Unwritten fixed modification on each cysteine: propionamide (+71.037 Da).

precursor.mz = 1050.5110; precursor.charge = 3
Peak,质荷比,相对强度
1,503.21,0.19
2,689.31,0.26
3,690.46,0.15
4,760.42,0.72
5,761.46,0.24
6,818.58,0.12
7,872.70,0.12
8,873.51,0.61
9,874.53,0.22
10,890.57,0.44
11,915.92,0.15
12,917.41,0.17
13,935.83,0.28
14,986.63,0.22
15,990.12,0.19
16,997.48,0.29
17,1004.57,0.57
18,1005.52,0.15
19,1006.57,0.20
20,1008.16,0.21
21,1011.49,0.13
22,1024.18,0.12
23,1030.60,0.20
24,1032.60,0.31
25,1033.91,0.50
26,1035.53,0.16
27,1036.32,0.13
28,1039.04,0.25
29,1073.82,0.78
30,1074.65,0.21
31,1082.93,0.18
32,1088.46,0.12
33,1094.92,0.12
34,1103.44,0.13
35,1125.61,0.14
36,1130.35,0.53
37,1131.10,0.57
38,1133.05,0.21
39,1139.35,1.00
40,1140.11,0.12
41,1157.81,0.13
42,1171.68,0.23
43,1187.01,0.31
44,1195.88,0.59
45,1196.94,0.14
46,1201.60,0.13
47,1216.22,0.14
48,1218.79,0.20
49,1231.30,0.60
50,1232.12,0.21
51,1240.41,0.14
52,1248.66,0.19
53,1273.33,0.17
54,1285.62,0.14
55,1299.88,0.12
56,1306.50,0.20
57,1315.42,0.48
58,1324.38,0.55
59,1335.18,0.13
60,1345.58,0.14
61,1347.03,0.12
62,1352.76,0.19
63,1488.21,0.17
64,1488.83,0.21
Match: YTASPLSGINPDTGTAADNM[Oxidation]LGIIAWGGDVR - good, 90%
Precursor mass error: -0.7 ppm
Cleavages seen: 11 of 30
Measured neutral mass: 3148.511 Da
Residues whose order the peaks leave open: Y1-G8, P11-M20, L21-G22, G28-V30
Assigned peaks:
503.21: y5
689.31: y6
690.46: y6 M+1
760.42: y7
761.46: y7 M+1
873.51: y8
874.53: y8 M+1
890.57: b9
986.63: y9
997.48: b20^2
1004.57: b10
1005.52: b10 M+1
1073.82: y21^2
1130.35: y22^2 or b23-H2O^2
1139.35: b23^2
1187.01: y23^2
1195.88: b24^2
1231.30: b25^2
1315.42: b26-H2O^2 or y26^2
1324.38: b26^2
1352.76: b27^2
1488.21: b30^2

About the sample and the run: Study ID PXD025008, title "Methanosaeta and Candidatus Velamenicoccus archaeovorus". Recorded for this sample: run type: fraction series; organism: Methanosaeta and Candidatus Velamenicoccus archaeovorus (enrichment culture); material: cells; medium: methanogenic medium with limonene as carbon source; extract: 10 000 S pellet (10kS cells); fraction: gel slice 04. Protein cleavage by trypsin. Fragmentation was carried out by CID, with LTQ Orbitrap Velos as the instrument. Fragment tolerance: 0.5 m/z.